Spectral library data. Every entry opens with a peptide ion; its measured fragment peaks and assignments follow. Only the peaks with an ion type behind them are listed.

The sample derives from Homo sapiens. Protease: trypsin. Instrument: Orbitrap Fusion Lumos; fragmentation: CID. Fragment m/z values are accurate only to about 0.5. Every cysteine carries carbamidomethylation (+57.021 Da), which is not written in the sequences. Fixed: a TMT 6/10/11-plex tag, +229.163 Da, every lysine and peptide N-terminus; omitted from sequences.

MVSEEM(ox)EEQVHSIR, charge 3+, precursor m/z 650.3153
288.3 16 (y2)
375.3 93 (y3)
376.3 16 (y3 isotope)
460.4 37 (b2)
512.3 153 (y4)
547.4 26 (b3)
572.8 35 (y9++)
611.4 80 (y5)
629.1 999 (y10-NH3++)
644.4 43 (prec-H2O+++)
676.4 73 (b4)
719.5 37 (b10++)
739.5 79 (y6)
740.5 13 (y6 isotope)
787.9 96 (b11++)
805.5 122 (b5)
822.5 24 (b12-H2O++)
831.5 40 (b12++)
868.5 46 (y7)
879.0 44 (b13-H2O++)
952.5 42 (b6)
997.6 32 (y8)
1081.6 32 (b7)
1210.6 22 (b8)
1437.8 25 (b10)
Reliability: 0.99